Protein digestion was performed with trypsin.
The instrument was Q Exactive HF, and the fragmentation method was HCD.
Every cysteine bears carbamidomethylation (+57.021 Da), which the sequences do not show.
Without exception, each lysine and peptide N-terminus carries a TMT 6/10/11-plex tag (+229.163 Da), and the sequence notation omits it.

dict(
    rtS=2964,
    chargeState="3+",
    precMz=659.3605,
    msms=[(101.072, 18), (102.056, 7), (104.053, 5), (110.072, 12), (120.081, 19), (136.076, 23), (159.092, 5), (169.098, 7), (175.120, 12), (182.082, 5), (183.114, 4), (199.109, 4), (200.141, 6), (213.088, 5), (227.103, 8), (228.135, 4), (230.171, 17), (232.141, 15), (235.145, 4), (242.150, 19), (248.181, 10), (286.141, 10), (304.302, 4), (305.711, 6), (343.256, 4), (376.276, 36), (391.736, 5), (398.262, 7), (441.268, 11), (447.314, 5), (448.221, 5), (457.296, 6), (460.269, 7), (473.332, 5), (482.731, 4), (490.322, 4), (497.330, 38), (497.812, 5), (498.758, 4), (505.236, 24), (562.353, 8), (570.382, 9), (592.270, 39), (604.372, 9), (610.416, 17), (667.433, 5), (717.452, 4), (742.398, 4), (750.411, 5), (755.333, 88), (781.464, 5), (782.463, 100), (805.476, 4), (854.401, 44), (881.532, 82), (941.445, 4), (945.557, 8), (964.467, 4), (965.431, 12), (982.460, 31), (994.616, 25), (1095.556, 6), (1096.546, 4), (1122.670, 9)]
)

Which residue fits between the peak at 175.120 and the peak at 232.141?
The two peaks differ by 57.021; this matches glycine (G), residue mass 57.021.

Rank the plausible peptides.
- PAVIGDVLQVYSGSEGR	0.99

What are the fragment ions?
101.07 [Imm-Q], 102.06 [Imm-E], 136.08 [Imm-Y], 175.12 [y1], 200.14 [int(QV-CO)], 228.14 [int(QV)], 230.17 [whole tag], 232.14 [y2], 242.15 [int(LQ)], 286.14 [int(IGD)], 398.26 [b2], 482.73 [y9-H2O^2], 497.33 [b3], 505.24 [y5], 592.27 [y6], 610.42 [b4], 667.43 [b5], 755.33 [y7], 782.46 [b6], 854.40 [y8], 881.53 [b7], 965.43 [y9-NH3], 982.46 [y9], 994.62 [b8], 1122.67 [b9]

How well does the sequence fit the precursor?
The theoretical m/z is 659.3599, which gives an error of +1.0 ppm.